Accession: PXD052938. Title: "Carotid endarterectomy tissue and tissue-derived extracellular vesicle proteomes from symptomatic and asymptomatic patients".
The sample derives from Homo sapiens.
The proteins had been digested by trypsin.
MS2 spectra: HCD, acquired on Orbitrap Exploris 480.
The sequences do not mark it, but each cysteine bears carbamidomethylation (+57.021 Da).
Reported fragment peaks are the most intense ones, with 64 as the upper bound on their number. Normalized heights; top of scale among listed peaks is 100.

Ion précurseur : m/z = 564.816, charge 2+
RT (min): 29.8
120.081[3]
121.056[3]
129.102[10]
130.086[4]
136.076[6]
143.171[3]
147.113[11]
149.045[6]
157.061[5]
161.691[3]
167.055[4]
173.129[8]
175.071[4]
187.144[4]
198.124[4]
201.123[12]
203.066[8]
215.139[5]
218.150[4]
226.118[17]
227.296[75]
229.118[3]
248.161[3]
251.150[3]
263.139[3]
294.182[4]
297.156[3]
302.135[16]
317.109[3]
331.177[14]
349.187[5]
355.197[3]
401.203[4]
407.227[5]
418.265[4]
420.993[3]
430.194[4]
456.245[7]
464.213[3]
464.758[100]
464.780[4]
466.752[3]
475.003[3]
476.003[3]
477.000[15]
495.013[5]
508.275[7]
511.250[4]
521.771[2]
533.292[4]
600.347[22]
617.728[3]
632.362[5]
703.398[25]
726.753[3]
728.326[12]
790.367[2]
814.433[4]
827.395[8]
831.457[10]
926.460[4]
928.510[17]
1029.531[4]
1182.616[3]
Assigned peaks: 147.113 y1 +K, 218.150 y2 +A, 418.265 y4 +SI, 533.292 y5 +N[Deamidated], 632.362 y6 +V, 703.398 y7 +A, 831.457 y8 +Q, 928.510 y9 +P, 464.758 y9²⁺, 508.275 y10²⁺ +S, 201.123 b2 +LS, 129.102 y1-H2O, 130.086 y1-NH3, 814.433 y8-NH3, 407.227 y8-H2O²⁺, 456.245 y9-NH3²⁺, 173.129 a2, 175.071 N[Deamidated]S-CO internal, 198.124 PQ-CO internal, 203.066 N[Deamidated]S internal, 226.118 PQ internal, 297.156 PQA internal, 302.135 VN[Deamidated]S internal, 511.250 PQAVN[Deamidated] internal
Sequences that fit:
#1 LSPQAVN[Deamidated]SIAK 0.99
Modified residues: deamidation on N7
Molecular formula: C49H85N13O17
Calculated mass: 1127.6186 Da
Share of listed intensity explained: 52%
Bonds covered: 9 of 10
Source protein: Sorcin (SRI, P30626)
Residues: 136-146
Protein's organism: Homo sapiens
Order taken from the database: S8-I9